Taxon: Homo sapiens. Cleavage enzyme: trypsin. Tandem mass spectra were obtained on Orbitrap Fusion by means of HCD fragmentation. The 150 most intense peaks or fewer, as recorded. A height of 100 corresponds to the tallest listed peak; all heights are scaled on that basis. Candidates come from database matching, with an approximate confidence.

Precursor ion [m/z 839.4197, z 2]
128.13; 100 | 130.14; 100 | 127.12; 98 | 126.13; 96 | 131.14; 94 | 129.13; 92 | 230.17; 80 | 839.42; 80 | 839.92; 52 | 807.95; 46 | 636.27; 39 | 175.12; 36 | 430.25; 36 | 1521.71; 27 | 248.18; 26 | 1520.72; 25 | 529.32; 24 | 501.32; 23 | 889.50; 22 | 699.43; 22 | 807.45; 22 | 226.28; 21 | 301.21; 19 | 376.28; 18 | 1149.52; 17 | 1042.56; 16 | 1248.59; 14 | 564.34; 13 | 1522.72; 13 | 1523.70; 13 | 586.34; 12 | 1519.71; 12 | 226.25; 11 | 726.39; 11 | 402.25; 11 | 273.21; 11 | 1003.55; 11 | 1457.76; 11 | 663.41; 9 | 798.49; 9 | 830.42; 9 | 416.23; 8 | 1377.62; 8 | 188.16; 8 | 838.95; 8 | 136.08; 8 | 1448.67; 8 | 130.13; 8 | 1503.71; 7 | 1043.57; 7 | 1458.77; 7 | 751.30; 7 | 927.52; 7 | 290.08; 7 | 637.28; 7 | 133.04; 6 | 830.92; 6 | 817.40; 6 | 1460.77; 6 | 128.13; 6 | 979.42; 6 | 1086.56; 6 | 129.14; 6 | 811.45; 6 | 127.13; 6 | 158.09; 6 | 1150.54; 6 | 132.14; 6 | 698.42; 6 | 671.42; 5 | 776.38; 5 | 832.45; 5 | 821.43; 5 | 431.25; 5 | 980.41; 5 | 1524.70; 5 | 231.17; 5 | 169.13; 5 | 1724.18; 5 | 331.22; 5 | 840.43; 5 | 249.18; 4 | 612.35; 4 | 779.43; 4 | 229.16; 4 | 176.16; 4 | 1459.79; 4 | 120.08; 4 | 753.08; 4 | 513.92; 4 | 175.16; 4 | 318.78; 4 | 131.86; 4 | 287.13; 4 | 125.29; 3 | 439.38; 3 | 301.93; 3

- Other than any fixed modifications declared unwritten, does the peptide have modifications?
  Yes, this peptide carries a TMT 6/10/11-plex tag on the N-terminus and carbamidomethylation on C11.

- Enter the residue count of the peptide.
  The peptide has 13 residues.

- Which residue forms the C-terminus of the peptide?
  R (arginine).

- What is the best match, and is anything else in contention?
  [TMT6plex]-AEVGLVEDTAC[Carbamidomethyl]ER (confidence 99%)

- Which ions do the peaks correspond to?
  128.13 = tag reporter; 130.14 = tag reporter; 127.12 = tag reporter; 126.13 = tag reporter; 131.14 = tag reporter; 129.13 = tag reporter; 230.17 = tag ion; 839.42 = precursor(2+); 839.92 = precursor(2+) isotope; 636.27 = y_5; 175.12 = y_1; 430.25 = b_2; 529.32 = b_3; 501.32 = a_3; 699.43 = b_5; 301.21 = b_1; 1149.52 = y_10; 1042.56 = b_8; 1248.59 = y_11; 586.34 = b_4; 402.25 = a_2; 273.21 = a_1; 798.49 = b_6; 830.42 = precursor-18(2+); 1377.62 = y_12; 130.13 = tag reporter; 1503.71 = b_12; 1043.57 = b_8 isotope; 751.30 = y_6; 927.52 = b_7; 637.28 = y_5 isotope; 133.04 = imm C(cam); 830.92 = precursor-18(2+) isotope; 128.13 = tag reporter; 979.42 = y_8; 129.14 = tag reporter; 127.13 = tag reporter; 158.09 = y_1-17; 132.14 = tag reporter isotope; 431.25 = b_2 isotope; 231.17 = tag ion isotope; 840.43 = precursor(2+) 2nd isotope; 287.13 = y_2-17

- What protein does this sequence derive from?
  Carbohydrate sulfotransferase 7 (CHST7, Q9NS84), residues 215 to 227.

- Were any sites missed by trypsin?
  No missed sites.

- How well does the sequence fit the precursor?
  The error is +0.4 ppm relative to the theoretical m/z of 839.4194.